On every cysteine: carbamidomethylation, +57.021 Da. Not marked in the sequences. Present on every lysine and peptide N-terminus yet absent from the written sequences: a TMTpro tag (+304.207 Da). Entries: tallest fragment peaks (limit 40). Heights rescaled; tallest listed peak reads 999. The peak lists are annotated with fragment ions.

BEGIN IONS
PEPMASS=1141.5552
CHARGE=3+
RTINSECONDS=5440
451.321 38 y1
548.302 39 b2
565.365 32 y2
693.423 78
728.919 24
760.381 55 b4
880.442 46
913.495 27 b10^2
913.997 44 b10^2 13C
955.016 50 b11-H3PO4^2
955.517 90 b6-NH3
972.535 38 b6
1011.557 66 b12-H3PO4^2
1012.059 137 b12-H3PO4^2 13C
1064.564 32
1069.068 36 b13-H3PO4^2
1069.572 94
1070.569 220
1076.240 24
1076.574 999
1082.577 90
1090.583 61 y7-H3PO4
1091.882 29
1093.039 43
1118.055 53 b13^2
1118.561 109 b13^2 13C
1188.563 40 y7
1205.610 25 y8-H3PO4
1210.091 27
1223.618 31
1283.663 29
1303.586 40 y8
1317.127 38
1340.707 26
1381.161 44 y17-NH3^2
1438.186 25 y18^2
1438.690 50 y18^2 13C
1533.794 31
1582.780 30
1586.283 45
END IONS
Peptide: NEPDIVYEEKT[+79.9663]IDNS[+79.9663]NEVNK
Certainty: 0.90
Next best: none close
Modifications: phosphorylation on T11 and phosphorylation on S15 | Elemental formula: C123[13C]21H233N29[15N]6O55P2 | Monoisotopic mass: 3421.6513 Da | Cleavages seen: 8 of 19 | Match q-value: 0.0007 | Protein match: Uncharacterized protein (PF3D7_1445700, Q8IL16) | Protein's organism: Plasmodium falciparum | Neutral mass: 3421.644 Da

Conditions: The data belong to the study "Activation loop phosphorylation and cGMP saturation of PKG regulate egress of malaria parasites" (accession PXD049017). The origin of the sample is Plasmodium falciparum 3D7. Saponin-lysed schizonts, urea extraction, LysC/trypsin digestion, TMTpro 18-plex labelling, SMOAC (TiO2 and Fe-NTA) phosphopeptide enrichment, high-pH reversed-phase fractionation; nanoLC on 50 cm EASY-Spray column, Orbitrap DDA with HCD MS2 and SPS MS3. Sample conditions: strain: 3D7; material: schizonts; treatment: compound 2 for 2 h then washout for 15 min; extract: phosphopeptides (SMOAC TiO2 and Fe-NTA), high pH reversed-phase fraction; tmt mix: PKG-GFP control, pkg T695A and pkg T695E lines (rapamycin treated), 3 biological x 2 technical replicates; fraction: 4. Protein cleavage by trypsin. The measurements used Orbitrap Eclipse as the mass spectrometer and CID for fragmentation.